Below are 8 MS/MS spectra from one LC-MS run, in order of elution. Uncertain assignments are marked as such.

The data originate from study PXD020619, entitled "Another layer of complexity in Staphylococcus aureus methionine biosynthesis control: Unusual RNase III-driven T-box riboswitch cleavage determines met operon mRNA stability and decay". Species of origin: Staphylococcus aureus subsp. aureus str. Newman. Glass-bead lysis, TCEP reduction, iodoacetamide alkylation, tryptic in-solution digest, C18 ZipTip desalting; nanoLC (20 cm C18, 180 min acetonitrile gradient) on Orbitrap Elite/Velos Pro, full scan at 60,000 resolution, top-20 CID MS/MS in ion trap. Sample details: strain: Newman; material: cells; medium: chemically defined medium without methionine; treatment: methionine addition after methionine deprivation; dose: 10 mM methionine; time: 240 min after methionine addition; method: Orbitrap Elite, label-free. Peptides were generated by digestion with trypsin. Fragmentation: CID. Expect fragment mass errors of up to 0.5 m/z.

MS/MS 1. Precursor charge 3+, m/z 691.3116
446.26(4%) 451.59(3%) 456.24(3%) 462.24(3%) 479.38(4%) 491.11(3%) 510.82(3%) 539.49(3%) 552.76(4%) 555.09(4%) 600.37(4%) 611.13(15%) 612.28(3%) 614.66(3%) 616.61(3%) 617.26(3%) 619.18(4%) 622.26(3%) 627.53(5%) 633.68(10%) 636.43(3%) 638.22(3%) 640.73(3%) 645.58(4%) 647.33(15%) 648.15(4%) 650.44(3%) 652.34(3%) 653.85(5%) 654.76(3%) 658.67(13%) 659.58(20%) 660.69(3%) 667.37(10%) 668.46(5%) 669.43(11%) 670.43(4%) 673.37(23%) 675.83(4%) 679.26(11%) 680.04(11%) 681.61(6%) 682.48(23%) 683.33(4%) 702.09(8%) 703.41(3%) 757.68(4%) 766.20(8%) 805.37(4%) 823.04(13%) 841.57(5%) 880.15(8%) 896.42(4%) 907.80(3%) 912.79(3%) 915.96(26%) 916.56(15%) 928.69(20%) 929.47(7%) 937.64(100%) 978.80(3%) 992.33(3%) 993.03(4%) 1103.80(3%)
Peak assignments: 456.24 y4, 658.67 y18³⁺, 667.37 y6, 668.46 y6 M+1, 673.37 y12²⁺, 823.04 y15²⁺, 937.64 y17²⁺
Proposed peptide: VVDNNQGGGTHYYPNN[+0.9840]HGK (likely) or VVDNNQGGGTHYYPN[+0.9840]NHGK (long shot)
Localization is not certain.

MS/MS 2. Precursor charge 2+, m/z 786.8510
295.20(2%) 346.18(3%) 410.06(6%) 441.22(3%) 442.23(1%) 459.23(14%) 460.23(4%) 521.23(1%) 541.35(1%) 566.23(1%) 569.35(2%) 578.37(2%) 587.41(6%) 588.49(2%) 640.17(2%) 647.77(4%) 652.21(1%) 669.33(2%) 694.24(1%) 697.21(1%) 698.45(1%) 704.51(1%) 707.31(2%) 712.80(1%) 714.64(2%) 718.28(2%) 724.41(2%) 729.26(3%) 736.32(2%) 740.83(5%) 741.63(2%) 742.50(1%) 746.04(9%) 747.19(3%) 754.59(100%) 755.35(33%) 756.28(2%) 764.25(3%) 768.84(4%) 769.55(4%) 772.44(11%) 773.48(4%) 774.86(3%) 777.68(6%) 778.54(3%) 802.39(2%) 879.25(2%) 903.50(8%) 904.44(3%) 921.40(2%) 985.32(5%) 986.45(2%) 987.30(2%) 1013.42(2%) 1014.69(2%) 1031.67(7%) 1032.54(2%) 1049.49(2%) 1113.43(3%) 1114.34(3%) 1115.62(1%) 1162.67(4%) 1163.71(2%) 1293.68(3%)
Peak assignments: 410.06 b3, 441.22 y4-H2O, 459.23 y4, 460.23 y4 M+1, 587.41 y5, 588.49 y5 M+1, 669.33 b5, 772.44 y7, 773.48 y7 M+1, 903.50 y8, 904.44 y8 M+1, 985.32 b8, 986.45 b8 M+1, 1031.67 y9, 1032.54 y9 M+1, 1113.43 b9, 1162.67 y10, 1163.71 y10 M+1, 1293.68 y11
Proposed peptide: M[+15.9949]MMMQMGQKPSQK selected as M+1 (likely) or MM[+15.9949]MMQMGQKPSQK selected as M+1 (long shot)
Localization is not certain.

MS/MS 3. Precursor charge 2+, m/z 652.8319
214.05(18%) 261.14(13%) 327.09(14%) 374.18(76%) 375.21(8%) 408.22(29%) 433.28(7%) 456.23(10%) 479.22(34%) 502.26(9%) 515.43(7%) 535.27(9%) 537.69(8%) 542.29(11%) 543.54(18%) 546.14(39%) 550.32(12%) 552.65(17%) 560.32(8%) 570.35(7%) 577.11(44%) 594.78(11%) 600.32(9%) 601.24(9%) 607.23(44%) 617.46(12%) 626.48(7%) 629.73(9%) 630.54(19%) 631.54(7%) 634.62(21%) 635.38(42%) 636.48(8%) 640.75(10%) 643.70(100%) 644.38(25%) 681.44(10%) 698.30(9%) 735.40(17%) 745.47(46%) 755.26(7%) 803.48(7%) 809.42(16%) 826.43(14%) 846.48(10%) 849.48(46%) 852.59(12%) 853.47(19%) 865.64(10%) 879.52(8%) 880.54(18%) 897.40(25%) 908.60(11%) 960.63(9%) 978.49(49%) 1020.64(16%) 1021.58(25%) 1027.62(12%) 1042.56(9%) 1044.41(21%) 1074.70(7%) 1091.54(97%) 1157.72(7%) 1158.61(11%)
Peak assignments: 214.05 b2, 261.14 y2, 327.09 b3, 408.22 y3, 456.23 b4, 479.22 y4, 542.29 a5, 546.14 y10²⁺, 550.32 y5, 570.35 b5, 607.23 y6, 643.70 p-H2O²⁺, 698.30 b6, 735.40 y7, 755.26 b7, 809.42 b8-NH3, 826.43 b8, 849.48 y8, 879.52 b9-H2O, 897.40 b9, 978.49 y9, 1044.41 b10, 1091.54 y10, 1158.61 b11
Proposed peptide: [+57.0215]-GVLENQGAAFNK (toss-up)

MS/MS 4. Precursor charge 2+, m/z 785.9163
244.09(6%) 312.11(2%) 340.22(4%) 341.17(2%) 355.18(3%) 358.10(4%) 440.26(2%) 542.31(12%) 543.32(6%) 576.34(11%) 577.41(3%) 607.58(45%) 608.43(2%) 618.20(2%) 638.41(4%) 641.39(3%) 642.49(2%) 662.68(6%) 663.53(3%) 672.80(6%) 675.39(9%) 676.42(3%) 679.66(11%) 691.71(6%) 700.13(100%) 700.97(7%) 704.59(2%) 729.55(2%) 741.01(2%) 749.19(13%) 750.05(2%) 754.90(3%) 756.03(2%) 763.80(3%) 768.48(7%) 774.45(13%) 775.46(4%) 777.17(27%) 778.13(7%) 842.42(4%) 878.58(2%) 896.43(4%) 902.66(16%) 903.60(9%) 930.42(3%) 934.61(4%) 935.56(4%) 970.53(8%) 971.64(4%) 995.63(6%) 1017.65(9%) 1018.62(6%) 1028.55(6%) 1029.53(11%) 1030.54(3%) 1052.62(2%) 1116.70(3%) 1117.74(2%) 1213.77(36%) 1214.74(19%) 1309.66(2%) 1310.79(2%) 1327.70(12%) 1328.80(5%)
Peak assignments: 244.09 y2, 340.22 b3-H2O, 355.18 y3-NH3, 358.10 b3, 576.34 y5, 577.41 y5 M+1, 607.58 y11²⁺, 641.39 a6, 675.39 y6, 676.42 y6 M+1, 700.13 y13²⁺, 774.45 y7, 775.46 y7 M+1, 777.17 p-H2O²⁺, 878.58 b8-H2O, 896.43 b8, 902.66 y8, 903.60 y8 M+1, 995.63 b9, 1017.65 y9, 1018.62 y9 M+1, 1052.62 b10, 1116.70 y10, 1213.77 y11, 1214.74 y11 M+1, 1309.66 b12-H2O, 1327.70 b12, 1328.80 b12 M+1
Proposed peptide: [+57.0215]-DGQPVDKVVGFQPK (toss-up) or D[+57.0215]GQPVDKVVGFQPK (long shot)
Localization is not certain.

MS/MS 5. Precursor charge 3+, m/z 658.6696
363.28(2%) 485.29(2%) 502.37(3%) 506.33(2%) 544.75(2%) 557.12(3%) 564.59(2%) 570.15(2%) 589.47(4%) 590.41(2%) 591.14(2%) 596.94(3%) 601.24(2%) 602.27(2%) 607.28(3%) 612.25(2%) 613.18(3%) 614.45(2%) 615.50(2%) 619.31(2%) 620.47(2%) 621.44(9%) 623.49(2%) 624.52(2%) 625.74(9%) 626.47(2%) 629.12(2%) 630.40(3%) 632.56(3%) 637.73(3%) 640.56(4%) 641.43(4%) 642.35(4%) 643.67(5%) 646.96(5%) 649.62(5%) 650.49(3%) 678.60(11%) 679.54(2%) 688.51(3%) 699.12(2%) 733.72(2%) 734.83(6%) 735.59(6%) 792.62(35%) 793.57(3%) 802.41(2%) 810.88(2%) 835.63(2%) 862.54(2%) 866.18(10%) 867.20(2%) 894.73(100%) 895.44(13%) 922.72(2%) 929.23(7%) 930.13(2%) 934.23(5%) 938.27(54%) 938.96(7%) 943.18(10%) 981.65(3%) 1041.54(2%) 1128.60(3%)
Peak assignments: 502.37 y4, 506.33 b5, 589.47 y5, 590.41 y5 M+1, 619.31 b6, 621.44 y10²⁺, 625.74 y16³⁺, 678.60 y11²⁺, 688.51 y6, 734.83 y12²⁺, 792.62 y13²⁺, 866.18 y14²⁺, 894.73 y15²⁺, 938.27 y16²⁺
Proposed peptide: VSGFDLNENYFVSGLK[+57.0215]K (likely) or VSGFDLNENYFVSGLKK[+57.0215] (long shot)
Localization is not certain.

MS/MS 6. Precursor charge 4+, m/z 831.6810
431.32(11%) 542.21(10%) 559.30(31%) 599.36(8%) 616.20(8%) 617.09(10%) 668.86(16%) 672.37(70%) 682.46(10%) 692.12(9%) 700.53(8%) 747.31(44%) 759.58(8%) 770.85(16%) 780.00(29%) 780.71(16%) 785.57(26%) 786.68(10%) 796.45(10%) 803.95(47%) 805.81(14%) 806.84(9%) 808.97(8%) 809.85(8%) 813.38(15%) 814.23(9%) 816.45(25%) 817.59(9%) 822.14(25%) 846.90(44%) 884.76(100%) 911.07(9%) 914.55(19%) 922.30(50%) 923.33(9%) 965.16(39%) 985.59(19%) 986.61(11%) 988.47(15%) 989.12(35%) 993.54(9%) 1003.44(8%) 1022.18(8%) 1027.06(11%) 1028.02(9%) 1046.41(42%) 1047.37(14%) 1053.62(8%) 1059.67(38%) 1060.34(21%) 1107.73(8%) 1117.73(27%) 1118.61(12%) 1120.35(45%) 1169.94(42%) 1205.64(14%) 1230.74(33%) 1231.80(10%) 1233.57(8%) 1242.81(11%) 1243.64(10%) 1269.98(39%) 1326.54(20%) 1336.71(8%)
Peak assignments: 431.32 y4, 559.30 y5, 672.37 y6, 747.31 b19³⁺, 785.57 y7, 786.68 y7 M+1, 803.95 b21³⁺, 846.90 b22³⁺, 884.76 b23³⁺, 914.55 y8, 922.30 b24³⁺, 965.16 b25³⁺, 985.59 y9, 986.61 y9 M+1, 1046.41 y19²⁺, 1059.67 b28³⁺, 1120.35 b19²⁺, 1169.94 b20²⁺, 1233.57 y22²⁺, 1269.98 b22²⁺, 1336.71 y24-H2O²⁺
Proposed peptide: IKYEVHSFEVPEEHLSGQEVAELIQANVK selected as M+1 (toss-up) or IKYEVHSFEVPEEHLSGQ[+0.9840]EVAELIQANVK (long shot)
A deamidated peptide is hard to tell from a heavier isotope of the unmodified one.

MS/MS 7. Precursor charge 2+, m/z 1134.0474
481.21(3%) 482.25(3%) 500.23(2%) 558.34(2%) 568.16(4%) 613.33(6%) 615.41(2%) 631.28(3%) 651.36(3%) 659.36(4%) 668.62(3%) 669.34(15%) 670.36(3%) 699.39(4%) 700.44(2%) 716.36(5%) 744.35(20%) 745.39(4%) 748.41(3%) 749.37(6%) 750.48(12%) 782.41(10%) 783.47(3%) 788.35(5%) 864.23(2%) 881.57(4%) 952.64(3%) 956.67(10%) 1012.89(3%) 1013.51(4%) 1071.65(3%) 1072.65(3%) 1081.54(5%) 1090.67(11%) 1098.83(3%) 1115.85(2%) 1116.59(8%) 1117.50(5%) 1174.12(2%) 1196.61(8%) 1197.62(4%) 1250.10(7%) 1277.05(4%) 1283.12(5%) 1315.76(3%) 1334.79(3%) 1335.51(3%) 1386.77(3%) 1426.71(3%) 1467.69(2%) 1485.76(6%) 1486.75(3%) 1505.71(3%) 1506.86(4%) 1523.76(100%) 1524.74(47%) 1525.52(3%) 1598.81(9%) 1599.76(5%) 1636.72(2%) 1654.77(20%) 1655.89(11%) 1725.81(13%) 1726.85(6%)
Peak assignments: no ion series assigned
Proposed peptide: unassigned

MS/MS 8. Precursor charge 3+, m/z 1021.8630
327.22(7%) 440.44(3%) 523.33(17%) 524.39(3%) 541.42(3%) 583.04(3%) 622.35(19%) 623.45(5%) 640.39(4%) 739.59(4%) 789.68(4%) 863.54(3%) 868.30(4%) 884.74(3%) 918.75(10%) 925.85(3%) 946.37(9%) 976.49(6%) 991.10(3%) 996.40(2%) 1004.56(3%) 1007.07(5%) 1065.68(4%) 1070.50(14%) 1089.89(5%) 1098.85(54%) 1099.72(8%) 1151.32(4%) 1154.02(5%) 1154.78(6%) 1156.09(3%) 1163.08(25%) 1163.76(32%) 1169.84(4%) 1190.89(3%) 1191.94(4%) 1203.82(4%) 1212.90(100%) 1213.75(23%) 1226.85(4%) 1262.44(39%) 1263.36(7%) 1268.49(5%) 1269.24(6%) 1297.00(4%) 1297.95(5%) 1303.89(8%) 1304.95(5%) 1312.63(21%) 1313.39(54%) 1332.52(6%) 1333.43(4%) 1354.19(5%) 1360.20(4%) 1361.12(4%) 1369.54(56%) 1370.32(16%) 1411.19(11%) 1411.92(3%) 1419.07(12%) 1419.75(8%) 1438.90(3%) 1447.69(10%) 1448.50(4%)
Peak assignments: 327.22 b3, 440.44 b4, 523.33 b5-H2O, 541.42 b5, 622.35 b6-H2O, 623.45 b6-H2O M+1, 739.59 b7, 789.68 y15²⁺, 863.54 y8, 918.75 y17²⁺, 946.37 y27³⁺, 1065.68 y10, 1070.50 y20²⁺, 1098.85 y21²⁺, 1163.08 y22²⁺, 1169.84 b22²⁺, 1212.90 y23²⁺, 1262.44 y24²⁺, 1303.89 y25-H2O²⁺, 1312.63 y25²⁺, 1369.54 y26²⁺, 1411.19 b27²⁺, 1419.07 y27²⁺, 1447.69 y28²⁺
Proposed peptide: [+57.0215]-IGVLTVVEGSTDEEAARDVAMHIAAINPK (likely)